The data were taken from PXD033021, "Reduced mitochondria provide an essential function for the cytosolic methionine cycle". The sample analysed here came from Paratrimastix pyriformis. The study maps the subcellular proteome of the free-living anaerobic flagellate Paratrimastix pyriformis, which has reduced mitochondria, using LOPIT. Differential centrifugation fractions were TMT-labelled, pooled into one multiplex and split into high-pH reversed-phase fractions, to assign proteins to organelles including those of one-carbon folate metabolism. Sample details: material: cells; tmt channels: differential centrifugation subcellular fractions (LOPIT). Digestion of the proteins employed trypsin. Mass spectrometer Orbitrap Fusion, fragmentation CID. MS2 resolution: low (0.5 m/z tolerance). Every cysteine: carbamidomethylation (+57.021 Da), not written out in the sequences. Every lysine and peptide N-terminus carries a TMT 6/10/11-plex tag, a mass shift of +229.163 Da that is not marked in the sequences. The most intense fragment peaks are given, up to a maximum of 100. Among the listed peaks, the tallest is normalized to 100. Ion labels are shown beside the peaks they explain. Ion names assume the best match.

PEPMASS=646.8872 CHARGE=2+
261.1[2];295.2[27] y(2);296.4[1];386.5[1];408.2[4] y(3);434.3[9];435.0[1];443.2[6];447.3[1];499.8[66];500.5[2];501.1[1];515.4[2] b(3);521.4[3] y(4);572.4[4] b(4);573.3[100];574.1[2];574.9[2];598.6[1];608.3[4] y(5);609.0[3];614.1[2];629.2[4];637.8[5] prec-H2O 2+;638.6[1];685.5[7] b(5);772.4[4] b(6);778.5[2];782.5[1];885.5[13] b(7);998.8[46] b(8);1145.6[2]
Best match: ATIGLSLLFE - firm
Chemical formula: C58[13C]4H102N11[15N]O17 | Precursor error: +0.6 ppm | Share of listed intensity explained: 36% | Cleavages seen: 6 of 9 | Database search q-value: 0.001 | From protein: Uncharacterized protein (PAPYR_2234, A0ABQ8URQ0) | Cleavage: one end was not made by the enzyme | Order not fixed by the main ion series: A1-I3, F9-E10